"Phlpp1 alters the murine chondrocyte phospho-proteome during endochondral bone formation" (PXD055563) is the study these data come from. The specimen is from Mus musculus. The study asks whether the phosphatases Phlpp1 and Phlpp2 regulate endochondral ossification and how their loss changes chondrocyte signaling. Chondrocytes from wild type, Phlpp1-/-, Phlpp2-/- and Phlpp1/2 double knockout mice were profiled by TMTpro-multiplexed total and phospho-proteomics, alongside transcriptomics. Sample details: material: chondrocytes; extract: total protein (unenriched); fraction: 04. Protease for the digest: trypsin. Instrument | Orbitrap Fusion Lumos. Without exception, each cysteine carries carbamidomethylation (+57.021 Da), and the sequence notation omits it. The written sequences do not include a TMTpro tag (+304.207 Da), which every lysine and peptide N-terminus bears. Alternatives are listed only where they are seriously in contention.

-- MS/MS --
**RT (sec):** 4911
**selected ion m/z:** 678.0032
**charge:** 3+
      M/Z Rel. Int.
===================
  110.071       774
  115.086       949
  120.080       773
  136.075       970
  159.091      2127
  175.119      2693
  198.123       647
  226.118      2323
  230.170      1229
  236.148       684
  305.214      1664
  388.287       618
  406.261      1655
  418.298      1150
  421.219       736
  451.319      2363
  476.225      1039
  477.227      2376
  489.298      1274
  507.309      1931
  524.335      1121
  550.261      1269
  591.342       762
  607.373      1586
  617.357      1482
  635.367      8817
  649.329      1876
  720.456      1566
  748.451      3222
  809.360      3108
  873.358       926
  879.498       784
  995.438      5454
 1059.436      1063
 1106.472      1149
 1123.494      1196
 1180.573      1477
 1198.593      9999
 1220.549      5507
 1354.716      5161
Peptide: TTQIPQWCVEYM[+15.9949]R
Posterior probability: 0.99
Mods: oxidation on M12 | Chemical formula: C83[13C]7H139N21[15N]2O26S2 | Calculated monoisotopic mass: 2030.9879 Da | Matched intensity: 59% | Bonds covered: 7 of 12 | Protein's organism: Mus musculus | Neutral mass: 2030.988 Da | Order not shown by the fragments: P5-Q6, C8-M12
Fragment ions: 136.075 imm. Y, 159.091 imm. W, 175.119 y(1), 305.214 tag ion, 406.261 b(1), 421.219 y(3)-CH4SO, 489.298 b(2)-H2O, 507.309 b(2), 550.261 y(4)-CH4SO, 607.373 a(3), 617.357 b(3)-H2O, 635.367 b(3), 649.329 y(5)-CH4SO, 720.456 a(4), 748.451 b(4), 809.360 y(6)-CH4SO, 873.358 y(6), 995.438 y(7)-CH4SO, 1059.436 y(7), 1123.494 y(8)-CH4SO, 1220.549 y(9)-CH4SO